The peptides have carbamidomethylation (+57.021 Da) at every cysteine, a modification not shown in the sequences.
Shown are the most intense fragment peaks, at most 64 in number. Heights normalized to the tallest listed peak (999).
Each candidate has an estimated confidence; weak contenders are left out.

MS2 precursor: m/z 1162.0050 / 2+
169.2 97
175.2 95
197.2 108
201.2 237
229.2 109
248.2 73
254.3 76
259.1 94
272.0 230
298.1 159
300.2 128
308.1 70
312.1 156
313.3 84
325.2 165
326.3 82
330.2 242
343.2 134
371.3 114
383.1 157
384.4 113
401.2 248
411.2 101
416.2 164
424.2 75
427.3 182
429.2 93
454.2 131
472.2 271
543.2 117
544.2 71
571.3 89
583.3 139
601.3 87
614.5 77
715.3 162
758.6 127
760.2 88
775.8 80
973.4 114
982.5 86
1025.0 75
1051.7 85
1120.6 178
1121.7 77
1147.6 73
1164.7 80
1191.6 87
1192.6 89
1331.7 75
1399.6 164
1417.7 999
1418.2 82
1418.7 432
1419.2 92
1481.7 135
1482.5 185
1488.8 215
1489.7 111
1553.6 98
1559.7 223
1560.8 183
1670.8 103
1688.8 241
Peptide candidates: {"AAEEAVEAAPEAFEESM[Oxidation]ESGPR": "fairly confident"}
Modifications: oxidation on M17; Elemental formula: C96H147N25O40S; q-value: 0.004; Protein: Uncharacterized protein (CHLRE_02g084000v5, A8I8A6); Observed mass: 2321.995 Da
Labelled peaks: 175.2 y1, 416.2 y4, 1481.7 y13, 401.2 b4, 472.2 b5, 571.3 b6, 312.1 y3-NH3, 383.1 b4-H2O, 454.2 b5-H2O, 543.2 a6, 272.0 b3 or y2

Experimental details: The material is from Chlamydomonas reinhardtii. The sample: material: cells; genotype: expressing Venus-3xFLAG-tagged chloroplast protein; treatment: anti-FLAG affinity purification; medium: TP medium, air bubbling, 150 umol photons m-2 s-1 light; extract: FLAG pull-down eluate, in-gel tryptic digest. Cleavage enzyme: trypsin. Instrument = Orbitrap Fusion Lumos. Fragments were measured at unit resolution, so match them within 0.5 m/z.